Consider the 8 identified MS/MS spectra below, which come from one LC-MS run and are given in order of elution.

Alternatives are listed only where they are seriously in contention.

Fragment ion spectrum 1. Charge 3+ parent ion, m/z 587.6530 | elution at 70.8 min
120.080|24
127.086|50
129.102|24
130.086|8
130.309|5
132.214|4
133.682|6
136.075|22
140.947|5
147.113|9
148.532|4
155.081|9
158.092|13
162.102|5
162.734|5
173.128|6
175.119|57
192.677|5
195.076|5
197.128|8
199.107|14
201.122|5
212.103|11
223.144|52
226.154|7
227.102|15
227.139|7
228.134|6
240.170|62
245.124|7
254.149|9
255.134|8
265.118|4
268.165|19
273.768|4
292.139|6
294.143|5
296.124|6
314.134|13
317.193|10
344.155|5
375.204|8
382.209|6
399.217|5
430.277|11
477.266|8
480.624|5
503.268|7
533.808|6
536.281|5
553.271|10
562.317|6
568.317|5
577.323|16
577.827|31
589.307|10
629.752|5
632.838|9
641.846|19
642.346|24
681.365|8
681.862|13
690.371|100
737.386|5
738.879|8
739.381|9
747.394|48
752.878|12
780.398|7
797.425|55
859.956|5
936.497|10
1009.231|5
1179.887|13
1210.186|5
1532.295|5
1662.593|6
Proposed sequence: [Delta:H(2)C(2)]-QLNPESIRPGGPGGLSR (highly likely, 90%)
What each peak is:
| m/z | ion |
|---|---|
| 690.371 | y14++ |
| 240.170 | a2 |
| 175.119 | y1 |
| 797.425 | y9 |
| 127.086 | a1 |
| 747.394 | y15++ |
| 642.346 | y13++ iso1 |
| 641.846 | y13++ |
| 268.165 | b2 |
| 577.323 | y12++ |
| 227.102 | int PE |
| 199.107 | int PE-CO |
| 158.092 | y1-NH3 |
| 314.134 | int PES |
| 681.862 | y14-NH3++ |
| 212.103 | int NP |
| 936.497 | y10-NH3 |
| 155.081 | b1 |
| 632.838 | y13-H2O++ |
| 739.381 | y15-NH3++ iso1 |
| 477.266 | y10++ |
| 681.365 | y14-H2O++ |
| 738.879 | y15-NH3++ |
| 780.398 | y9-NH3 |
| 245.124 | y2-NH3 |
| 533.808 | y11++ |
| 228.134 | int LN |
| 173.128 | int SI-CO |
| 296.124 | int PES-H2O |
| 382.209 | b3 |
| 201.122 | int SI |
| 399.217 | y9++ |
| 568.317 | y6-H2O |

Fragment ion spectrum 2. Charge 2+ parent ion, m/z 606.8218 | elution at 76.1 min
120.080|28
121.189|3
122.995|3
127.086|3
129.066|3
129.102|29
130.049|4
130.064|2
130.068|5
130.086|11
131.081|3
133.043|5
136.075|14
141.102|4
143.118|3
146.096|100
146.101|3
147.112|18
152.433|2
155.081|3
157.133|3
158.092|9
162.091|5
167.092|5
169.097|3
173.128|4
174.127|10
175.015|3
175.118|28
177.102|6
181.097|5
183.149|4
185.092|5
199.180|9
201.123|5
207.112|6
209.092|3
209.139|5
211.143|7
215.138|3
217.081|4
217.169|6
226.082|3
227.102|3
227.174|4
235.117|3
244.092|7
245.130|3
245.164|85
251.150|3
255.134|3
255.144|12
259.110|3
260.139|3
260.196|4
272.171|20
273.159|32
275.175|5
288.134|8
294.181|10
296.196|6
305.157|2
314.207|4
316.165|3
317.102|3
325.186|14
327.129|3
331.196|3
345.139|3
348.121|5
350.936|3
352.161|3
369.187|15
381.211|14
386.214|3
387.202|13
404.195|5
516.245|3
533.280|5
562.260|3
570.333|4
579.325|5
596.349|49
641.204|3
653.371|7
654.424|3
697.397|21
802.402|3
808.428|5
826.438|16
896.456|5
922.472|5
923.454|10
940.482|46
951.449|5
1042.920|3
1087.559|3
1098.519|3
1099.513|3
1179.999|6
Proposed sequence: [Delta:H(2)C(2)]-VFNETPINPR (highly likely, 85%)
What each peak is:
| m/z | ion |
|---|---|
| 245.164 | a2 |
| 596.349 | y5 |
| 940.482 | y8 |
| 273.159 | b2 |
| 175.118 | y1 |
| 120.080 | immonium F |
| 697.397 | y6 |
| 272.171 | y2 |
| 826.438 | y7 |
| 369.187 | b3-H2O |
| 325.186 | int PIN |
| 387.202 | b3 |
| 255.144 | y2-NH3 |
| 923.454 | b8-H2O |
| 158.092 | y1-NH3 |
| 244.092 | int NE |
| 211.143 | int PI |
| 808.428 | y7-H2O |
| 922.472 | y8-H2O |
| 579.325 | y5-NH3 |
| 183.149 | int PI-CO |
| 226.082 | int NE-H2O |
| 516.245 | b4 |
| 327.129 | int NET-H2O |
| 1087.559 | y9 |
| 386.214 | y3 |
| 345.139 | int NET |

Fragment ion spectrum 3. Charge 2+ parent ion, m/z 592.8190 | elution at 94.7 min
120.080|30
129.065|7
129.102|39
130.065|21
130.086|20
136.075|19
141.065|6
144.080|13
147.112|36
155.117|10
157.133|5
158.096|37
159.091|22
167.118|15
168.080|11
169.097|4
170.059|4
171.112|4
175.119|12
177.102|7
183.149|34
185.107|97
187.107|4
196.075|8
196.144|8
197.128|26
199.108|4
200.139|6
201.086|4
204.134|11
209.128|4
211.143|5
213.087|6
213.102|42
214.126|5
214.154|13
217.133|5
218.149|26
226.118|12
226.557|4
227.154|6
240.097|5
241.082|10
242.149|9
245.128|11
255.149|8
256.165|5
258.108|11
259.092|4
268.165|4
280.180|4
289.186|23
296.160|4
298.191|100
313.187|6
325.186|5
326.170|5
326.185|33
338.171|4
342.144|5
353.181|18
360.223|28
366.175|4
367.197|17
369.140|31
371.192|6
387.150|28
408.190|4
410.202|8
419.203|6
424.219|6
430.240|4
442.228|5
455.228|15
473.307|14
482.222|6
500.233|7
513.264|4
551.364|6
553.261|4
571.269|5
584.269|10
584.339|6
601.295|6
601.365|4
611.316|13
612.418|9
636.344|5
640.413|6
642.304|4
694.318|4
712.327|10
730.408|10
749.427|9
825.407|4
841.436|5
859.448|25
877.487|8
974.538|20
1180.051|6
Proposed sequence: [Delta:H(2)C(2)]-LWEEQLAAAK (highly likely, 90%)
What each peak is:
| m/z | ion |
|---|---|
| 298.191 | a2 |
| 129.102 | y1-H2O |
| 147.112 | y1 |
| 326.185 | b2 |
| 369.140 | int EEQ-H2O |
| 387.150 | int EEQ |
| 360.223 | y4 |
| 218.149 | y2 |
| 859.448 | y8 |
| 289.186 | y3 |
| 159.091 | immonium W |
| 130.086 | y1-NH3 |
| 353.181 | int EQL-H2O |
| 455.228 | b3 |
| 473.307 | y5 |
| 712.327 | b5 |
| 730.408 | y7 |
| 584.269 | b4 |
| 500.233 | int EEQL |
| 200.139 | y2-H2O |
| 371.192 | int EQL |
| 584.339 | y6-NH3 |
| 313.187 | int QLA |
| 256.165 | int LAA |
| 442.228 | int EQLA |
| 841.436 | y8-H2O |
| 694.318 | b5-H2O |
| 825.407 | b6 |
| 601.365 | y6 |

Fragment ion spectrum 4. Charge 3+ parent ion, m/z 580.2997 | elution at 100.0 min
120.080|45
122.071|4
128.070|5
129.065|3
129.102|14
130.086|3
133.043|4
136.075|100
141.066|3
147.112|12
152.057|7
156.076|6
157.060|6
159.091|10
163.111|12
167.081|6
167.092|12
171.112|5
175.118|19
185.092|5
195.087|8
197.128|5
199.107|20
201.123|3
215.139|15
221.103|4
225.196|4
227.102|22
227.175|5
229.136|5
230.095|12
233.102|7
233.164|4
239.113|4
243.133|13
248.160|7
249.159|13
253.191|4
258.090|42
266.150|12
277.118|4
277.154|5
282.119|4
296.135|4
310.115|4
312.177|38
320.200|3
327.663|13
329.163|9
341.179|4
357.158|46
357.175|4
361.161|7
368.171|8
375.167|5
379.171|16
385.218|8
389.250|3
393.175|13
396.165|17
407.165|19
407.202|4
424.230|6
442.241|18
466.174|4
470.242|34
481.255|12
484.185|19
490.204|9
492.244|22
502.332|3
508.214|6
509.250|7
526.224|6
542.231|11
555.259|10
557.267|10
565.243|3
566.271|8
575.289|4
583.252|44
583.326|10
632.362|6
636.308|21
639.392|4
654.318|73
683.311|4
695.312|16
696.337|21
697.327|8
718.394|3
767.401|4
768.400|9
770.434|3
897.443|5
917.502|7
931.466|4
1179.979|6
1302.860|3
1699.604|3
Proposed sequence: [Delta:H(2)C(2)]-EAPC[Carbamidomethyl]VLIYIPDGHTK (highly likely, 90%)
What each peak is:
| m/z | ion |
|---|---|
| 136.075 | immonium Y |
| 654.318 | y6 |
| 357.158 | int PC[Carbamidomethyl]V |
| 583.252 | b5 |
| 470.242 | int PC[Carbamidomethyl]VL |
| 227.102 | b2 |
| 696.337 | b6 |
| 636.308 | y6-H2O |
| 199.107 | a2 |
| 484.185 | b4 |
| 407.165 | int PDGH |
| 442.241 | y4 |
| 129.102 | y1-H2O |
| 327.663 | y6++ |
| 147.112 | y1 |
| 583.326 | int PC[Carbamidomethyl]VLI |
| 557.267 | y5 |
| 555.259 | a5 |
| 385.218 | y3 |
| 248.160 | y2 |
| 508.214 | int PDGHT |
| 424.230 | y4-H2O |
| 128.070 | a1 |
| 466.174 | b4-H2O |
| 310.115 | int DGH |
| 296.135 | int GHT |
| 133.043 | immonium C(cam) |
| 767.401 | y7 |
| 130.086 | y1-NH3 |
| 565.243 | b5-H2O |

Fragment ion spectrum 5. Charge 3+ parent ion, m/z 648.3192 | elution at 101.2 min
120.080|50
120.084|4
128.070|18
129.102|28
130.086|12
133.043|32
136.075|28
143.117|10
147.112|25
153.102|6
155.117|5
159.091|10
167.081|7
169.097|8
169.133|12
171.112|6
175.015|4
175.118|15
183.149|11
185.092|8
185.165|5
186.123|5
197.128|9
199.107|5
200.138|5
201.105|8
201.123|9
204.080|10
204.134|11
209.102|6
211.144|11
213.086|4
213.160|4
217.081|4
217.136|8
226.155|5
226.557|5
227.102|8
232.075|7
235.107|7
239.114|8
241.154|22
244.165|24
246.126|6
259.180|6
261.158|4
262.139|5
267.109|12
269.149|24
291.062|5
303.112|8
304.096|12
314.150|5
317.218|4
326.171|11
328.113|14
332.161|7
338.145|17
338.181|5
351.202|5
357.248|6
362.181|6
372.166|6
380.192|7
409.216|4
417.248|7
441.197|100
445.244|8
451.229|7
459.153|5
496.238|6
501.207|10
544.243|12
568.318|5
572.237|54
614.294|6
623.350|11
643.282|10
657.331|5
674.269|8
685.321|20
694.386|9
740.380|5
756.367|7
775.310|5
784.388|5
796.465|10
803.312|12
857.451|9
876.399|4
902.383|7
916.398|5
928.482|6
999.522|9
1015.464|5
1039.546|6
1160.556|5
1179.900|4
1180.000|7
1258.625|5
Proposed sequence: [Delta:H(2)C(2)]-IEGDMIVC[Carbamidomethyl]AAYAHELPK (highly likely, 90%)
What each peak is:
| m/z | ion |
|---|---|
| 441.197 | b4 |
| 572.237 | b5 |
| 133.043 | immonium C(cam) |
| 129.102 | y1-H2O |
| 136.075 | immonium Y |
| 147.112 | y1 |
| 244.165 | y2 |
| 269.149 | b2 |
| 241.154 | a2 |
| 685.321 | b6 |
| 338.145 | int AHE |
| 130.086 | y1-NH3 |
| 544.243 | a5 |
| 304.096 | int GDM |
| 623.350 | y5 |
| 326.171 | b3 |
| 501.207 | int YAHE |
| 694.386 | y6 |
| 857.451 | y7 |
| 999.522 | y9 |
| 303.112 | int C[Carbamidomethyl]AA |
| 380.192 | int HEL |
| 451.229 | int AHEL |
| 362.181 | int HEL-H2O |
| 372.166 | int YAH |
| 357.248 | y3 |
| 928.482 | y8 |
| 1258.625 | y11 |
| 784.388 | b7 |
| 226.155 | y2-H2O |
| 1015.464 | b9 |
| 657.331 | a6 |

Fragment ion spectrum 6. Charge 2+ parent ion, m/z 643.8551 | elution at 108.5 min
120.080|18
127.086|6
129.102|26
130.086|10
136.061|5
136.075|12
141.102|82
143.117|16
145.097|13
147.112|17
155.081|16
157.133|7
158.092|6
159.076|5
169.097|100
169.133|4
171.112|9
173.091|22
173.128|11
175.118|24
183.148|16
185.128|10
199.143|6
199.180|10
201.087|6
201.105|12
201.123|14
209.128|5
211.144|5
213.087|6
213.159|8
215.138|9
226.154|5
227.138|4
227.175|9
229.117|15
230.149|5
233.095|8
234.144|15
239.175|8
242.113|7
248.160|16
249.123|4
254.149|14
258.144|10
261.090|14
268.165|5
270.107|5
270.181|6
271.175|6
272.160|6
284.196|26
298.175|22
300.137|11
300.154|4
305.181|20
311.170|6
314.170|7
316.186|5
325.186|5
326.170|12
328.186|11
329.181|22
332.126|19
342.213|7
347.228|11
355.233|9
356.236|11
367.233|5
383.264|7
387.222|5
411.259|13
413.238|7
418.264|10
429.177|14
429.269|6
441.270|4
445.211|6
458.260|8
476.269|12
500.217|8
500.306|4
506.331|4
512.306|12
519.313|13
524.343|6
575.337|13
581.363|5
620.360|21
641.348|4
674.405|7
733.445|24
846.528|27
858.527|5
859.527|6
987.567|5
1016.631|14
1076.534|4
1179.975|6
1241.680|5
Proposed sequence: [Delta:H(2)C(2)]-AAMEALVVEVTK (highly likely, 90%)
What each peak is:
| m/z | ion |
|---|---|
| 169.097 | b2 |
| 141.102 | a2 |
| 284.196 | int ALV |
| 129.102 | y1-H2O |
| 332.126 | int AME |
| 147.112 | y1 |
| 248.160 | y2 |
| 429.177 | b4 |
| 575.337 | y5 |
| 476.269 | y4 |
| 347.228 | y3 |
| 300.137 | b3 |
| 328.186 | int VVE |
| 130.086 | y1-NH3 |
| 458.260 | y4-H2O |
| 500.217 | b5 |
| 674.405 | y6 |
| 383.264 | int ALVV |
| 413.238 | int EALV |
| 314.170 | int EAL |
| 445.211 | int MEAL |
| 987.567 | y9 |
| 230.149 | y2-H2O |
| 858.527 | y8 |
| 441.270 | int LVVE |

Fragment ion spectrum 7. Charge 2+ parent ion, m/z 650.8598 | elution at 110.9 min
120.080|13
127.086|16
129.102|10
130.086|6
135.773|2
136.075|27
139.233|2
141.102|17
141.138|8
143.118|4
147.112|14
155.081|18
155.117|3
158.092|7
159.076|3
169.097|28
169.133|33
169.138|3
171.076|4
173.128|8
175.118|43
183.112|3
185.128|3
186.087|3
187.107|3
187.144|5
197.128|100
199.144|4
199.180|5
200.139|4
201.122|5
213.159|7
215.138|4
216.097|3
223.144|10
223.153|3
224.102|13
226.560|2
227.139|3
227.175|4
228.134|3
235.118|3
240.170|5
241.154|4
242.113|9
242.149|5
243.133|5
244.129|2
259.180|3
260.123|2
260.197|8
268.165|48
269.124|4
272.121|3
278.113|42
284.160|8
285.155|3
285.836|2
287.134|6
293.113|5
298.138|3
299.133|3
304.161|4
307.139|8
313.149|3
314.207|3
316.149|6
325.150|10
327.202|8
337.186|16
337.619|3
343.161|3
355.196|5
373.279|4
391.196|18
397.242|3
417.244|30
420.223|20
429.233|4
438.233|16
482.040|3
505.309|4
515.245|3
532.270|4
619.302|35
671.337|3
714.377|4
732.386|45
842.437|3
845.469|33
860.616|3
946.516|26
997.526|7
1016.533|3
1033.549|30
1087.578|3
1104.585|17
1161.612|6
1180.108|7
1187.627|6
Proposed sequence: [Delta:H(2)C(2)]-IGASTLLSDIER (highly likely, 90%)
What each peak is:
| m/z | ion |
|---|---|
| 197.128 | b2 |
| 268.165 | b3 |
| 732.386 | y6 |
| 175.118 | y1 |
| 619.302 | y5 |
| 845.469 | y7 |
| 169.133 | a2 |
| 1033.549 | y9 |
| 417.244 | y3 |
| 946.516 | y8 |
| 1104.585 | y10 |
| 337.186 | b4-H2O |
| 438.233 | b5-H2O |
| 242.113 | int AST-H2O |
| 327.202 | a4 |
| 173.128 | int LS-CO |
| 158.092 | y1-NH3 |
| 316.149 | int LSD |
| 287.134 | y2-NH3 |
| 1161.612 | y11 |
| 199.180 | int LL-CO |
| 187.144 | int TL-CO |
| 240.170 | a3 |
| 201.122 | int LS |
| 355.196 | b4 |
| 243.133 | int IE |
| 532.270 | y4 |
| 227.175 | int LL |
| 215.138 | int TL |
| 714.377 | y6-H2O |
| 304.161 | y2 |
| 429.233 | int LLSD |
| 314.207 | int LLS |
| 216.097 | int GAS |
| 298.138 | int LSD-H2O |
| 159.076 | int AS |
| 515.245 | y4-NH3 |
| 183.112 | int LS-H2O |
| 260.123 | int AST |

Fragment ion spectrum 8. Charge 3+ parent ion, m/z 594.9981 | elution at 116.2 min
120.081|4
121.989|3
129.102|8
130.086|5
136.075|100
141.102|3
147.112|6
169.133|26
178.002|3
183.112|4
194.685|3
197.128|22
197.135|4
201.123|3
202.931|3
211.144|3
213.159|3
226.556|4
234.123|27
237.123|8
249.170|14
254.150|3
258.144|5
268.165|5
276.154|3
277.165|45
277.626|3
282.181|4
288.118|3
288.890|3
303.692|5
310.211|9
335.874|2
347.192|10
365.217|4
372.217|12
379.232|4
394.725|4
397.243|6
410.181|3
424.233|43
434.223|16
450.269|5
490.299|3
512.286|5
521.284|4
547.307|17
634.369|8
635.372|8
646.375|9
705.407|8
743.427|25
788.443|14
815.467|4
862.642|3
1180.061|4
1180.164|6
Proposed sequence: [Delta:H(2)C(2)]-IHFPLATYAPVISAEK (highly likely, 90%)
What each peak is:
| m/z | ion |
|---|---|
| 136.075 | immonium Y |
| 277.165 | b2 |
| 424.233 | b3 |
| 169.133 | int PV-CO |
| 743.427 | y7 |
| 197.128 | int PV |
| 547.307 | y5 |
| 434.223 | y4 |
| 788.443 | b7-H2O |
| 249.170 | a2 |
| 372.217 | y7++ |
| 347.192 | y3 |
| 646.375 | y6 |
| 310.211 | int PVI |
| 634.369 | b5 |
| 705.407 | b6 |
| 129.102 | y1-H2O |
| 147.112 | y1 |
| 397.243 | int PVIS |
| 258.144 | y2-H2O |
| 130.086 | y1-NH3 |
| 268.165 | int APV |
| 394.725 | b7-H2O++ |
| 282.181 | int PLA |
| 183.112 | int IS-H2O |
| 521.284 | b4 |
| 120.081 | immonium F |
| 201.123 | int IS |
| 211.144 | int PL |
| 213.159 | int VI |
| 288.118 | int SAE |
| 276.154 | y2 |

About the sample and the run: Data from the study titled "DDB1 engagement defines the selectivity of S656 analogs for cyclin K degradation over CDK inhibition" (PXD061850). Sample source (organism): Homo sapiens. The study characterises S656, a molecular glue degrader that drives CRL4-dependent degradation of cyclin K, found in a phenotypic screen of primary acute myeloid leukemia specimens. Whole-proteome mass spectrometry compared OCI-AML5 cells treated for 5 hours with 8 µM S656 or DMSO vehicle in biological triplicate. The proteins underwent trypsin digestion. Mass spectrometer Q Exactive HF, fragmentation HCD.